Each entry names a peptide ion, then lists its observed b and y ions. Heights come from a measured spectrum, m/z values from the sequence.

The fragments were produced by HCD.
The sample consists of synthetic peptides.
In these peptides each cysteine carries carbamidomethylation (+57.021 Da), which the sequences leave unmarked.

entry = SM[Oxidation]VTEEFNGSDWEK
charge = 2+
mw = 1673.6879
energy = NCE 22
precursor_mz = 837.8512
          MZ       height   annotation
======================================
     147.113           13           y1
     235.075          100           b2
     276.155           12           y2
     334.143           69           b3
     435.191           33           b4
     462.235           14           y3
     564.233           18           b5
     577.262           11           y4
     664.294           13           y5
     693.276           26           b6
     720.818           14        y12++
     721.315           42           y6
     794.335            7        y13++
     835.358           46           y7
     840.344           15           b7
     954.387           10           b8
     982.427           58           y8
    1011.409            3           b9
    1098.441            4          b10
    1111.469           52           y9
    1213.468            6          b11
    1240.512           54          y10
    1341.559           97          y11
    1399.547            4          b12
    1440.628           59          y12
    1528.590            7          b13

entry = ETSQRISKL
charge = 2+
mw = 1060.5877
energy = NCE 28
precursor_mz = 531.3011
          MZ       height   annotation
======================================
     132.102           14           y1
     231.098           26           b2
     260.197           44           y2
     347.229           23           y3
     416.256           36         y7++
     460.313            9           y4
     465.754           83         b8++
     466.780           66         y8++
     602.289           15           b5
     616.414           16           y5
     715.373           38           b6
     744.473           16           y6
     802.405           84           b7
     831.505          100           y7
     930.500           30           b8
     932.552           10           y8

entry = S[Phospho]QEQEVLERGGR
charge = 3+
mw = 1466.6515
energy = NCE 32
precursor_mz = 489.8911
          MZ       height   annotation
======================================
     175.119           17           y1
     223.135            8         y4++
     287.656            6         y5++
     289.162            7           y3
     344.198           20         y6++
     393.733           31         y7++
     458.254           49         y8++
     522.283          100         y9++
     586.805           73        y10++
     650.834            7        y11++

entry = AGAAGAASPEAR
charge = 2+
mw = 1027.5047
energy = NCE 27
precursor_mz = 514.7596
          MZ       height   annotation
======================================
     129.066            6           b2
     175.119            2           y1
     200.103           47           b3
     246.156            2           y2
     271.140           31           b4
     328.162           18           b5
     351.182            2         y7++
     379.693            2         y8++
     399.199           23           b6
     415.212            8         y9++
     450.730            3        y10++
     470.236           12           b7
     472.251           28           y4
     479.241            2        y11++
     557.268            4           b8
     559.283           51           y5
     630.321           75           y6
     701.358           30           y7
     758.379          100           y8
     829.416           21           y9
     900.453            2          y10
     957.475            1          y11

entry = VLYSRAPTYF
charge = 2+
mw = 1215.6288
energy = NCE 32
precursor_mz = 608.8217
          MZ       height   annotation
======================================
     166.086           21           y1
     213.160           23           b2
     329.150           14           y2
     527.250            6           y4
     598.287            2           y5
     619.356            8           b5
     690.393            7           b6
     754.388            4           y6
     841.420           25           y7
     888.494           25           b8
    1004.484          100           y8
    1051.557            9           b9
    1117.568           12           y9